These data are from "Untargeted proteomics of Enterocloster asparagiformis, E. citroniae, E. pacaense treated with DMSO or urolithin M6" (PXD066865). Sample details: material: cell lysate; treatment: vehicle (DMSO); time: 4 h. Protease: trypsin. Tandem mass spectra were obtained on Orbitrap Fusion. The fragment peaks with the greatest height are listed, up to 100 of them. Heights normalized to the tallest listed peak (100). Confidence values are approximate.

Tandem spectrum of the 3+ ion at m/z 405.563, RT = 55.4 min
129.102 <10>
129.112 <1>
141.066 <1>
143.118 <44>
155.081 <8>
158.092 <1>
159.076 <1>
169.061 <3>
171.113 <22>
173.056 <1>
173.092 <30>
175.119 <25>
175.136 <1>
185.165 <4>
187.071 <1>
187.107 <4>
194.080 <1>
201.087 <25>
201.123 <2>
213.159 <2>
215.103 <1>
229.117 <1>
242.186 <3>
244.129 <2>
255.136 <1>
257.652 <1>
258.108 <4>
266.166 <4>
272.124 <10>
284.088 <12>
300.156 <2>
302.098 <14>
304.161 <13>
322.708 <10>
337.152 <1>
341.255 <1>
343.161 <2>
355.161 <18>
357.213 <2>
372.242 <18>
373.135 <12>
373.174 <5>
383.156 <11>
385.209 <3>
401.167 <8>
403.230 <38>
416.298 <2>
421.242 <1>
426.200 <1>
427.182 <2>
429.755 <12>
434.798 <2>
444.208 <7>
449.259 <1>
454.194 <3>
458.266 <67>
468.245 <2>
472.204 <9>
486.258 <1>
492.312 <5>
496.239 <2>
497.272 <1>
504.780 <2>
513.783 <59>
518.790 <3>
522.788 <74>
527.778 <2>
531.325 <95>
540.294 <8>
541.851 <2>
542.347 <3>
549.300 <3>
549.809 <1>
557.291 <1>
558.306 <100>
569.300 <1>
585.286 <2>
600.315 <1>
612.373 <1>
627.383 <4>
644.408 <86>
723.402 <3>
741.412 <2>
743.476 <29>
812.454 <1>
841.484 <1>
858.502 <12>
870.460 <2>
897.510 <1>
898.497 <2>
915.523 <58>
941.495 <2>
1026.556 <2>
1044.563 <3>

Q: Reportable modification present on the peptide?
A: Nope.

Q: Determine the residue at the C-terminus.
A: It is arginine (R).

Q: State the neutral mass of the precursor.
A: 1213.667 Da, where the mass equals 3 times (m/z − 1.00728).

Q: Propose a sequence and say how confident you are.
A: VAEGDVIKVER [very strong, 99%]

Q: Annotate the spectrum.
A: {"y10^2": 558.306, "y4": 531.325, "y5": 644.408, "y9^2": 522.788, "y8^2": 458.266, "y9-H2O^2": 513.783, "y8": 915.523, "a2": 143.118, "y3": 403.230, "int. AE-CO": 173.092, "y6": 743.476, "int. AE": 201.087, "y1": 175.119, "b2": 171.113, "y6^2": 372.242, "int. EGD": 302.098, "y2": 304.161, "y7": 858.502, "y7^2": 429.755, "int. AEGD": 373.135, "int. EGD-H2O": 284.088, "y5^2": 322.708, "int. GDV": 272.124, "b5": 472.204, "int. EGDV": 401.167, "a5": 444.208, "int. VI-CO": 185.165, "int. AEG": 258.108, "int. DV-CO": 187.107, "y5-NH3": 627.383, "y4^2": 266.166, "y10-H2O^2": 549.300, "int. IK": 242.186, "int. GDVI": 385.209, "y9": 1044.563, "int. EG-H2O": 169.061, "b5-H2O": 454.194, "y8-NH3": 898.497, "int. KVE": 357.213, "y9-H2O": 1026.556, "int. VE-CO": 201.123, "b3": 300.156, "int. VI": 213.159, "b8": 812.454, "int. DV": 215.103, "int. EG": 187.071, "y1-NH3": 158.092, "int. GD": 173.056, "int. VIK": 341.255, "y8-H2O": 897.510, "int. EG-CO": 159.076, "int. VE": 229.117, "y4-NH3^2": 257.652, "y7-NH3": 841.484, "y7-NH3^2": 421.242, "y8-H2O^2": 449.259, "Imm-R": 129.112}